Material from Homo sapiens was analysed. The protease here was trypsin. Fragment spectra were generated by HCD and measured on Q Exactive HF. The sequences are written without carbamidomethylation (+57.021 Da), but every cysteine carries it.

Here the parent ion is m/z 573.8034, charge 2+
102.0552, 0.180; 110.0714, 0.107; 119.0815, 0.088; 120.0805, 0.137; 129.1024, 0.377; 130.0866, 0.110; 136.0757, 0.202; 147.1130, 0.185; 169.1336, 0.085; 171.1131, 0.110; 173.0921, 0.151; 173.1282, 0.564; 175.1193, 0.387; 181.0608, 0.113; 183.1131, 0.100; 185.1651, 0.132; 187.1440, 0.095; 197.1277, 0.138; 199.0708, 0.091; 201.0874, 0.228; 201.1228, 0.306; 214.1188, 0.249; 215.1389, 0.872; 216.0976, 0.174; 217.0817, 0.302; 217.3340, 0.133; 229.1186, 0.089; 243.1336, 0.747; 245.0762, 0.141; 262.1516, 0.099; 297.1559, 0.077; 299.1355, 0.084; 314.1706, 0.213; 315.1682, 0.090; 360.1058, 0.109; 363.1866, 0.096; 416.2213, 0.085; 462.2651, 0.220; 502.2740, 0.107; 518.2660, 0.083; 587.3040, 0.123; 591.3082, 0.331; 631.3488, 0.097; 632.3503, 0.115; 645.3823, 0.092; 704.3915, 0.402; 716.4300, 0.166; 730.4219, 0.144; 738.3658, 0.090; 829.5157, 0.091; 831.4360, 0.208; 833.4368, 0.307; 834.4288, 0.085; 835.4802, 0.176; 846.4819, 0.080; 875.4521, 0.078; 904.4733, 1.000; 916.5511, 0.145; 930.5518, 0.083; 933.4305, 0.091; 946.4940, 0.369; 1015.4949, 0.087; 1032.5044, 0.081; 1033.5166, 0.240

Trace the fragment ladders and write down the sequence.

The precursor is at m/z 573.8034, its charge is 2+, and its neutral mass is 1145.592 Da.

From a start of water plus a proton (19.018), the y ions read from the C-terminal end:
y1 175.1193: +156.1015 = R
y2 262.1516: +87.0323 = S
y4 462.2651: +200.1135 = possibly L/I + S, or T + V
y5 591.3082: +129.0431 = E
y6 704.3915: +113.0833 = L/I
y7 833.4368: +129.0453 = E
y8 904.4733: +71.0365 = A
y9 1033.5166: +129.0433 = E
Going from the last y ion to the whole peptide (MH+): 113.08 = L/I

Starting from a proton (1.007), the b series reads from the N-terminus:
b2 243.1336: +242.1263 = possibly E + L/I, or K + N
b3 314.1706: +71.0370 = A

That gives LEAELE[gap 200.1135]SR; these steps do not settle the rest. Leu and Ile weigh the same, so both are written L.

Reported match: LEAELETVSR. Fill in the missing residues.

200.1135 = TV (calculated 200.116)
Total: 1145.593 Da calculated, 1145.592 Da from the precursor.

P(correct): 99%
What each peak is:
imm(E) 102.0552
y1 175.1193
a2 215.1389
b2 243.1336
y2 262.1516
b3 314.1706
y4 462.2651
y5 591.3082
y6 704.3915
y7 833.4368
y8 904.4733
y9-H2O 1015.4949
y9 1033.5166